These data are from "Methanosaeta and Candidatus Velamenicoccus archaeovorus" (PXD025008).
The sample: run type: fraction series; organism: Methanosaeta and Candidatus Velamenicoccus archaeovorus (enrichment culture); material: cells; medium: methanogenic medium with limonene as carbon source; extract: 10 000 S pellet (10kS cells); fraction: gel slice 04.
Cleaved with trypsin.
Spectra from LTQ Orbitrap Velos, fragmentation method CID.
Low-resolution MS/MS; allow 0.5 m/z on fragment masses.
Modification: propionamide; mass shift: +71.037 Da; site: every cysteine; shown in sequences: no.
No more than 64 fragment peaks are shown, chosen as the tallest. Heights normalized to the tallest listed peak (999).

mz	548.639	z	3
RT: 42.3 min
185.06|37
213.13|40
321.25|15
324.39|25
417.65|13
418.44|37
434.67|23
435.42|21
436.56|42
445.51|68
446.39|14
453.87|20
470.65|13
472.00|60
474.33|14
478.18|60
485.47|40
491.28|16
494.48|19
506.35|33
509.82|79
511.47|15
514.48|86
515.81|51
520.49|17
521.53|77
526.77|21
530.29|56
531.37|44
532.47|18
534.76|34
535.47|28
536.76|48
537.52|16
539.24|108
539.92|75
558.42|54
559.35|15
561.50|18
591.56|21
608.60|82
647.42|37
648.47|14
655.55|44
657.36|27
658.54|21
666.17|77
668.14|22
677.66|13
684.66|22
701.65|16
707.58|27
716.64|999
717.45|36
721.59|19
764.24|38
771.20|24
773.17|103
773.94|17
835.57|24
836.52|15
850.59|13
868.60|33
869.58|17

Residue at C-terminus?
That is lysine (K).

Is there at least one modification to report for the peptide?
Yes, the following: oxidation on M5.

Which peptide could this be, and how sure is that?
1. VLTDM(+15.99)KPADVIAQVK | high, 99%

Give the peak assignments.
y13++: 716.64
y14++: 773.17
y11++: 608.60
y5: 558.42
b2: 213.13
y5 M+1: 559.35

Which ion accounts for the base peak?
m/z 716.64: y13++, the last 13 residues (TDMKPADVIAQVK), charge 2+.

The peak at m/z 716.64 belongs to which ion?
The peak at m/z 716.64 belongs to y13++, i.e. the last 13 residues (TDMKPADVIAQVK), charge 2+.

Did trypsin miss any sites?
No site was missed.